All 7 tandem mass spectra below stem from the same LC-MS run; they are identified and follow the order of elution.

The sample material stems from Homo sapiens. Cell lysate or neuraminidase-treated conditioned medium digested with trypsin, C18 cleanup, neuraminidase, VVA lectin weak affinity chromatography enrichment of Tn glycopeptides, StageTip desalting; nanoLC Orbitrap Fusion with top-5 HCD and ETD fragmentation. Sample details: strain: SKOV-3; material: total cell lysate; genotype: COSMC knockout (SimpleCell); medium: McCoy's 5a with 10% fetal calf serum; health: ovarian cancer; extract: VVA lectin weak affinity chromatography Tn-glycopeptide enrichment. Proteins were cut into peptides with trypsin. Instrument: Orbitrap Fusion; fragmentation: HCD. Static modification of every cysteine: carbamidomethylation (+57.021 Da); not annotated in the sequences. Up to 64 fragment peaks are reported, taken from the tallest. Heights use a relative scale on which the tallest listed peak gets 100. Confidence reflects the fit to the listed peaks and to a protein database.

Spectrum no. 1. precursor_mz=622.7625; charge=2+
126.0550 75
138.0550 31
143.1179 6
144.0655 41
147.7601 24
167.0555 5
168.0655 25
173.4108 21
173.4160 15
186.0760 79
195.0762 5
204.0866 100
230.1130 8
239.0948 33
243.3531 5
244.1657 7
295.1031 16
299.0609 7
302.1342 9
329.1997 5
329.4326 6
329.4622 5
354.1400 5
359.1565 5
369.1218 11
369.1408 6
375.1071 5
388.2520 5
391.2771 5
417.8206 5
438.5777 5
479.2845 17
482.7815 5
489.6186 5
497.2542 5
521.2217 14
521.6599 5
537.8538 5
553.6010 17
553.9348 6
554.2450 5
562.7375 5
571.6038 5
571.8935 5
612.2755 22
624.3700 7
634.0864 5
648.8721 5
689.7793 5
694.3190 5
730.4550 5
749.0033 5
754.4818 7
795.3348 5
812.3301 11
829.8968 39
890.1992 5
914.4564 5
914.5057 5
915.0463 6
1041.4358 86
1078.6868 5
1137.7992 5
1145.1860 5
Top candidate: T(O-HexNAc1)QEEYEDK
Confidence: 90%
Matched intensity: 44%; Bond coverage: 3 of 7
Peak assignments:
| m/z | ion |
|---|---|
| 554.2450 | y4+ |
| 812.3301 | y6+ +EE |
| 230.1130 | b2+ +TQ |
| 359.1565 | b3+ +E |
| 138.0550 | oxonium HexNAc fragment |
| 144.0655 | oxonium HexNAc fragment |
| 168.0655 | oxonium HexNAc-2H2O |
| 186.0760 | oxonium HexNAc-H2O |
| 204.0866 | oxonium HexNAc |
| 521.2217 | Y0++ |
| 1041.4358 | Y0+ |

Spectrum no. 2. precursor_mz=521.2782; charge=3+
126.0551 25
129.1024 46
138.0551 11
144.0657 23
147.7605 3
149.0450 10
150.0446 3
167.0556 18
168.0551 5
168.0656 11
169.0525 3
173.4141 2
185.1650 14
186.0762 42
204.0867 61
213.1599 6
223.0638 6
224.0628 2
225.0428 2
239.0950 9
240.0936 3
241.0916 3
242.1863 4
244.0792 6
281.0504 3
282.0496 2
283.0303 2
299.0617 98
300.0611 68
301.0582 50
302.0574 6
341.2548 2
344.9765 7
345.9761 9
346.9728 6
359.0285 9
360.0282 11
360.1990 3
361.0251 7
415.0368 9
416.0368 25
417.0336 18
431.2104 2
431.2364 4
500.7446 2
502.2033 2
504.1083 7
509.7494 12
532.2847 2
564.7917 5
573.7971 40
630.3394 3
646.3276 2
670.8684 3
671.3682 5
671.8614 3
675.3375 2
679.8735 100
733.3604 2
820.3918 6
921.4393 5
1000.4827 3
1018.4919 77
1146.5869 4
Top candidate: VIKPTSSNTAQGR and O-linked sugar of composition HexNAc1 (+203.079 Da), position not fixed by the fragments
Confidence: 90%
Peak assignments:
| m/z | ion |
|---|---|
| 360.1990 | y3+ +QGR |
| 431.2364 | y4+ +A |
| 532.2847 | y5+ +T |
| 646.3276 | y6+ +N |
| 733.3604 | y7+ +S |
| 820.3918 | y8+ +S |
| 921.4393 | y9+ +T |
| 1018.4919 | y10+ +P |
| 509.7494 | y10++ |
| 1146.5869 | y11+ +K |
| 573.7971 | y11++ |
| 630.3394 | y12++ +I |
| 213.1599 | b2+ +VI |
| 341.2548 | b3+ +K |
| 1000.4827 | y10-H2O+ |
| 500.7446 | y10-H2O++ |
| 564.7917 | y11-H2O++ |
| 185.1650 | a2+ |
| 138.0551 | oxonium HexNAc fragment |
| 144.0657 | oxonium HexNAc fragment |
| 168.0656 | oxonium HexNAc-2H2O |
| 186.0762 | oxonium HexNAc-H2O |
| 204.0867 | oxonium HexNAc |
| 679.8735 | Y0++ |
| 242.1863 | int. IK |

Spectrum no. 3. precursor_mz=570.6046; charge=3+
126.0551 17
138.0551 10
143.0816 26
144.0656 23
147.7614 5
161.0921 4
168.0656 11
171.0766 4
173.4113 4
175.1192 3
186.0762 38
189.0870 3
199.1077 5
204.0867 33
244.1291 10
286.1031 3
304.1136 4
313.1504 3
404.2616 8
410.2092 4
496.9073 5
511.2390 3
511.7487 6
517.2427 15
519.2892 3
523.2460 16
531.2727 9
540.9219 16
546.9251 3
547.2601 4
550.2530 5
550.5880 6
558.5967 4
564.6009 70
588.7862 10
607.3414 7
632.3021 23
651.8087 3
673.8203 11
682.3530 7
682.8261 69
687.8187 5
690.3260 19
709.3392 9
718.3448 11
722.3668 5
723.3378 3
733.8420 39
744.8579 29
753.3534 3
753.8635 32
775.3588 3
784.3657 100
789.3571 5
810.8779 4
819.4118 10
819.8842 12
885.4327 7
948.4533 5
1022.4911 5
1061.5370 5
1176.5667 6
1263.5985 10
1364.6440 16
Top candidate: AATSDLEHYDKTR plus O-linked sugar of composition HexNAc1 (+203.079 Da), site not determined
Confidence: 90%
Peak assignments:
| m/z | ion |
|---|---|
| 175.1192 | y1+ +R |
| 404.2616 | y3+ +KT |
| 519.2892 | y4+ +D |
| 682.3530 | y5+ +Y |
| 819.4118 | y6+ +H |
| 410.2092 | y6++ |
| 948.4533 | y7+ +E |
| 1061.5370 | y8+ +L |
| 531.2727 | y8++ |
| 1176.5667 | y9+ +D |
| 588.7862 | y9++ |
| 1263.5985 | y10+ +S |
| 632.3021 | y10++ |
| 1364.6440 | y11+ +T |
| 682.8261 | y11++ |
| 718.3448 | y12++ +A |
| 143.0816 | b2+ +AA |
| 244.1291 | b3+ +T |
| 673.8203 | y11-H2O++ |
| 709.3392 | y12-H2O++ |
| 313.1504 | b4-H2O+ |
| 138.0551 | oxonium HexNAc fragment |
| 144.0656 | oxonium HexNAc fragment |
| 168.0656 | oxonium HexNAc-2H2O |
| 186.0762 | oxonium HexNAc-H2O |
| 204.0867 | oxonium HexNAc |
| 753.8635 | Y0++ |
| 161.0921 | int. TS-CO |
| 171.0766 | int. TS-H2O |
| 189.0870 | int. TS |
| 286.1031 | int. TSD-H2O |
| 304.1136 | int. TSD |

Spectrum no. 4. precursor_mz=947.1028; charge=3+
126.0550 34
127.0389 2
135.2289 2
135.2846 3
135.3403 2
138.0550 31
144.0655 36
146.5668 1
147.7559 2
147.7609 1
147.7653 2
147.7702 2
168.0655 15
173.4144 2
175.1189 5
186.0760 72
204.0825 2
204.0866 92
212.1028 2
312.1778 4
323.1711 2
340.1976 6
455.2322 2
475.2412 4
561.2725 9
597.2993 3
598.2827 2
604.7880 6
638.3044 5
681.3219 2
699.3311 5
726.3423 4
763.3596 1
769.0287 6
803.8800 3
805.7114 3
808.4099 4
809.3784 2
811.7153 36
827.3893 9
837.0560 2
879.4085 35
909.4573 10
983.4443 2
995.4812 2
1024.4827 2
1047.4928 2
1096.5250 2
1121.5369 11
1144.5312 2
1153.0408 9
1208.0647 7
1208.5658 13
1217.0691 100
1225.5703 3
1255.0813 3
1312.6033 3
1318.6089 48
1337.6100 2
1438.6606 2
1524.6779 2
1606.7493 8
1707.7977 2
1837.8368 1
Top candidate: GAPNKEETPATESPDTGLYYHR, carrying O-linked sugar of composition HexNAc2 (+406.159 Da) at an undetermined site
Confidence: 90%
Peak assignments:
| m/z | ion |
|---|---|
| 175.1189 | y1+ +R |
| 312.1778 | y2+ +H |
| 475.2412 | y3+ +Y |
| 638.3044 | y4+ +Y |
| 808.4099 | y6+ +GL |
| 909.4573 | y7+ +T |
| 455.2322 | y7++ |
| 1024.4827 | y8+ +D |
| 1121.5369 | y9+ +P |
| 561.2725 | y9++ |
| 1208.5658 | y10+ +S |
| 604.7880 | y10++ |
| 1337.6100 | y11+ +E |
| 1438.6606 | y12+ +T |
| 1606.7493 | y14+ +PA |
| 803.8800 | y14++ |
| 1707.7977 | y15+ +T |
| 983.4443 | y17++ +EE |
| 1047.4928 | y18++ +K |
| 1153.0408 | y20++ +PN |
| 769.0287 | y20+++ |
| 597.2993 | b6+ |
| 726.3423 | b7+ +E |
| 827.3893 | b8+ +T |
| 995.4812 | b10+ +PA |
| 1096.5250 | b11+ +T |
| 1225.5703 | b12+ +E |
| 1312.6033 | b13+ +S |
| 1524.6779 | b15+ +PD |
| 1144.5312 | y20-NH3++ |
| 809.3784 | b8-H2O+ |
| 138.0550 | oxonium HexNAc fragment |
| 144.0655 | oxonium HexNAc fragment |
| 168.0655 | oxonium HexNAc-2H2O |
| 186.0760 | oxonium HexNAc-H2O |
| 204.0866 | oxonium HexNAc |
| 811.7153 | Y0+++ |
| 879.4085 | Y1+++ |
| 1217.0691 | Y0++ |
| 1318.6089 | Y1++ |
| 212.1028 | int. PN |
| 340.1976 | int. PNK |
| 598.2827 | int. PNKEE |
| 699.3311 | int. PNKEET |

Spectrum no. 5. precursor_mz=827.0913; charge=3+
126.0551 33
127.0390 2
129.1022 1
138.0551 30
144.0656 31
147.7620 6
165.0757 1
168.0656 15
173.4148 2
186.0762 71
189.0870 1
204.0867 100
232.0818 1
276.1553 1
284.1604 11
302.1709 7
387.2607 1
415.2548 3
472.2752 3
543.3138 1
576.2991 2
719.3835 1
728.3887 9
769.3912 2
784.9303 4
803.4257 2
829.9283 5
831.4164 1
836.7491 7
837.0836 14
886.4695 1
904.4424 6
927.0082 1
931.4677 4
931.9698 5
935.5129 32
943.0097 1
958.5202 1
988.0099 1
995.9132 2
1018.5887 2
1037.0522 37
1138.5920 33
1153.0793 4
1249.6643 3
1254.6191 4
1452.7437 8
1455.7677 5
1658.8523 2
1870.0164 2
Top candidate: STILPTAEVEGTKAPVEK plus O-linked sugar of composition HexNAc3 (+609.238 Da), site not determined
Confidence: 90%
Peak assignments:
| m/z | ion |
|---|---|
| 276.1553 | y2+ +EK |
| 472.2752 | y4+ +PV |
| 543.3138 | y5+ +A |
| 958.5202 | y9+ |
| 1455.7677 | y14+ |
| 728.3887 | y14++ |
| 784.9303 | y15++ +L |
| 189.0870 | b2+ +ST |
| 302.1709 | b3+ +I |
| 415.2548 | b4+ +L |
| 129.1022 | y1-H2O+ |
| 719.3835 | y14-H2O++ |
| 284.1604 | b3-H2O+ |
| 387.2607 | a4+ |
| 138.0551 | oxonium HexNAc fragment |
| 144.0656 | oxonium HexNAc fragment |
| 168.0656 | oxonium HexNAc-2H2O |
| 186.0762 | oxonium HexNAc-H2O |
| 204.0867 | oxonium HexNAc |
| 935.5129 | Y0++ |
| 1037.0522 | Y1++ |
| 1870.0164 | Y0+ |

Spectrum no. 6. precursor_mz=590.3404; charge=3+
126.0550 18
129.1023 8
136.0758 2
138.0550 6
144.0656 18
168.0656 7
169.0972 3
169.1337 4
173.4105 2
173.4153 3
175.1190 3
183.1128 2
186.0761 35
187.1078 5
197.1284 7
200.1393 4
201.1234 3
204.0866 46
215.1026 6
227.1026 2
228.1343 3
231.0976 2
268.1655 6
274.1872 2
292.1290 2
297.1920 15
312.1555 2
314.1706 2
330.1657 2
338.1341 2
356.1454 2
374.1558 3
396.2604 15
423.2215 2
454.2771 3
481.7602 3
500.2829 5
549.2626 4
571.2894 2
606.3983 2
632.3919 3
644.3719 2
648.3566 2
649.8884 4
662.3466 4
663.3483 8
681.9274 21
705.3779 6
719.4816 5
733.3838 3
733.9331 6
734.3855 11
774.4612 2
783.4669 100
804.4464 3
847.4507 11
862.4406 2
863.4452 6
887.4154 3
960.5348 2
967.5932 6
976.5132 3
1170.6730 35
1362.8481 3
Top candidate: VPAKPILPTATVR + O-linked sugar of composition HexNAc2 (+406.159 Da) (site open)
Confidence: 90%
Peak assignments:
| m/z | ion |
|---|---|
| 175.1190 | y1+ +R |
| 274.1872 | y2+ +V |
| 644.3719 | y6+ |
| 967.5932 | y9+ +PIL |
| 632.3919 | y12++ +PAK |
| 197.1284 | b2+ +VP |
| 268.1655 | b3+ +A |
| 396.2604 | b4+ +K |
| 606.3983 | b6+ +PI |
| 719.4816 | b7+ +L |
| 169.1337 | a2+ |
| 138.0550 | oxonium HexNAc fragment |
| 144.0656 | oxonium HexNAc fragment |
| 168.0656 | oxonium HexNAc-2H2O |
| 186.0761 | oxonium HexNAc-H2O |
| 204.0866 | oxonium HexNAc |
| 681.9274 | Y0++ |
| 783.4669 | Y1++ |
| 1362.8481 | Y0+ |
| 169.0972 | int. PA |
| 183.1128 | int. TV-H2O |
| 200.1393 | int. AK |
| 201.1234 | int. TV |
| 297.1920 | int. PAK |

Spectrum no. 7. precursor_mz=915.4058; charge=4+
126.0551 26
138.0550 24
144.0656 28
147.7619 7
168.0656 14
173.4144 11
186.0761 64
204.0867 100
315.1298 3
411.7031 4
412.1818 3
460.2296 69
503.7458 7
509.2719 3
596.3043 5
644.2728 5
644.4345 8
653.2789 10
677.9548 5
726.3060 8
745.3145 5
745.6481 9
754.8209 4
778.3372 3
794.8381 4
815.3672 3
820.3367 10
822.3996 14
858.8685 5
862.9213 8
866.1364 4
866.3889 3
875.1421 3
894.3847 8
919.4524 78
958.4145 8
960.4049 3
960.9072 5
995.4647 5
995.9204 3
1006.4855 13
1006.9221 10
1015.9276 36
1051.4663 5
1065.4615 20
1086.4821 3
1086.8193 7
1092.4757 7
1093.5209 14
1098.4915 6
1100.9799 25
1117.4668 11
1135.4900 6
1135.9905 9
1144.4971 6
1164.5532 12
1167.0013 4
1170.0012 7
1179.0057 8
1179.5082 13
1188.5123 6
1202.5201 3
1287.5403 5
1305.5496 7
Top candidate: EFHHGPDPTDTAPGEQAQDVASSPPESSFQK + O-linked sugar of composition HexNAc1Hex1 (+365.132 Da) (site open)
Confidence: 90%
Peak assignments:
| m/z | ion |
|---|---|
| 509.2719 | y4+ |
| 596.3043 | y5+ +S |
| 822.3996 | y7+ +PE |
| 411.7031 | y7++ |
| 919.4524 | y8+ +P |
| 460.2296 | y8++ |
| 1006.4855 | y9+ +S |
| 503.7458 | y9++ |
| 1093.5209 | y10+ +S |
| 1164.5532 | y11+ +A |
| 820.3367 | b7+ |
| 1305.5496 | b12+ |
| 653.2789 | b12++ |
| 794.8381 | b15++ +PGE |
| 858.8685 | b16++ +Q |
| 894.3847 | b17++ +A |
| 958.4145 | b18++ +Q |
| 1015.9276 | b19++ +D |
| 1065.4615 | b20++ +V |
| 1100.9799 | b21++ +A |
| 1144.4971 | b22++ +S |
| 1287.5403 | b12-H2O+ |
| 644.2728 | b12-H2O++ |
| 1006.9221 | b19-H2O++ |
| 1092.4757 | b21-NH3++ |
| 1135.4900 | b22-H2O++ |
| 1135.9905 | b22-NH3++ |
| 1179.0057 | b23-H2O++ |
| 1179.5082 | b23-NH3++ |
| 138.0550 | oxonium HexNAc fragment |
| 144.0656 | oxonium HexNAc fragment |
| 168.0656 | oxonium HexNAc-2H2O |
| 186.0761 | oxonium HexNAc-H2O |
| 204.0867 | oxonium HexNAc |
| 1098.4915 | Y0+++ |
| 315.1298 | int. GEQ |
| 412.1818 | int. PGEQ |